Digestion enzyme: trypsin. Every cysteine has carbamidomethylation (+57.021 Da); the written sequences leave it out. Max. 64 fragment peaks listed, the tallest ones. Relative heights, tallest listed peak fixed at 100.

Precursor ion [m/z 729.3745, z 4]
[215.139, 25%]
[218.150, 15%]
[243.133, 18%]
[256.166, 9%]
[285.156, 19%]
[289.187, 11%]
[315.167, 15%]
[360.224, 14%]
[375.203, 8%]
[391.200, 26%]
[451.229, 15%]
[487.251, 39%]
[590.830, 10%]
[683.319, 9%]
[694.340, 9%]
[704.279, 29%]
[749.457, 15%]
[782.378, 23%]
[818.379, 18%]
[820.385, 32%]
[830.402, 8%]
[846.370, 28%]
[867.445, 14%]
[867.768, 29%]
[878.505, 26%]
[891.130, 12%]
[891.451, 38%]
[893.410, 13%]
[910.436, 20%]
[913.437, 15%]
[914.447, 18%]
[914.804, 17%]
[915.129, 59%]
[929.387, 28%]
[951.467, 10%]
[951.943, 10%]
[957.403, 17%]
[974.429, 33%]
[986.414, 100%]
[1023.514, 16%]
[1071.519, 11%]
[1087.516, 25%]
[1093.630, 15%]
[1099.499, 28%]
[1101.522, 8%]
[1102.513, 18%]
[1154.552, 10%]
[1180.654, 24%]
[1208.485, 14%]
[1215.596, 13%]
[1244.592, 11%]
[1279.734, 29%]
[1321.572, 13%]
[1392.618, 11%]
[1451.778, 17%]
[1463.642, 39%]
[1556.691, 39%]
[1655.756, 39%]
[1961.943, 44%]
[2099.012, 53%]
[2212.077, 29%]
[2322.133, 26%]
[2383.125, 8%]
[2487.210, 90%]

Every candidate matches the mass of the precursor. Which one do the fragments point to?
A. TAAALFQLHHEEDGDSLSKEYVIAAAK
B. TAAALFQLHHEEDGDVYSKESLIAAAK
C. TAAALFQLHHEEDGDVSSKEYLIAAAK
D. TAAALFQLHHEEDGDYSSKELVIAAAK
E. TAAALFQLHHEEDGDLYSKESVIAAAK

Choose C, TAAALFQLHHEEDGDVSSKEYLIAAAK.

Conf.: very likely
Annotated peaks:
218.150	y2
256.166	internal-AAL
289.187	y3
315.167	b4
360.224	y4
590.830	y11(2+)
749.457	y7
818.379	b15(2+)
867.445	y23(3+)
878.505	y8
891.130	y24(3+)
914.804	y25(3+)
1093.630	y10
1180.654	y11
1279.734	y12
1451.778	y14
1961.943	y18
2099.012	y19
2212.077	y20
2322.133	y21-H2O
2487.210	y22